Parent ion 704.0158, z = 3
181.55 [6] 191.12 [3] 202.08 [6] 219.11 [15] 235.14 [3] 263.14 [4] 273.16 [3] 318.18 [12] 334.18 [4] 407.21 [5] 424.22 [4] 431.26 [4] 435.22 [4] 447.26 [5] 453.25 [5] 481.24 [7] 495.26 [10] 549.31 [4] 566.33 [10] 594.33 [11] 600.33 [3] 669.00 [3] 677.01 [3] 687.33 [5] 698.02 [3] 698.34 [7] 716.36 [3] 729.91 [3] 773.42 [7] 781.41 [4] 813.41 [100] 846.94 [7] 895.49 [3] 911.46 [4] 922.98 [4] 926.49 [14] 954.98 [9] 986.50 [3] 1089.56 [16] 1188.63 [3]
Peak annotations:
* 954.98 = y16++
* 773.42 = y13++
* 846.94 = y14++
* 698.34 = prec-NH3+++
* 202.08 = b2
* 922.98 = y16-CH4SO++
* 911.46 = y15++
* 986.50 = y8
* 729.91 = y12++
* 698.02 = prec-H2O+++
Candidate: SNSEM(+15.99)SFILVQSHM(+15.99)NLLK
Probability: 0.90
Mods: oxidation on M5 and oxidation on M14
Formula: C90H148N24O30S2
Calculated monoisotopic mass: 2109.0235 Da
Mass error: +1.0 ppm
Matched intensity: 16%
Bonds covered: 6 of 17
Organism: Mus musculus
Precursor neutral mass: 2109.026 Da
Order not fixed by the main ion series: S1-N2, F7-V10, Q11-K18
Another precursor seems to contribute: FAVYLPPQAESGK [z=2] - b2 219.11, b3 318.18, b4 481.24, b5 594.33, y7 716.36, y8 813.41, y9 926.49, y10 1089.56, y11 1188.63

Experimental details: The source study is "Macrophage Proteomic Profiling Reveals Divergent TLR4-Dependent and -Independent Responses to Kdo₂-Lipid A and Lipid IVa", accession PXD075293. Material from Mus musculus was analysed. Sample details: strain: immortalized bone-marrow-derived macrophages (iBMDM); material: cells; genotype: wild type; treatment: Pam3CSK4 priming then transfected Kdo2-lipid A (double stimulation); time: 6 h priming then 24 h transfection. Peptides were generated by digestion with trypsin. Spectra were recorded on LTQ Orbitrap Elite using HCD fragmentation.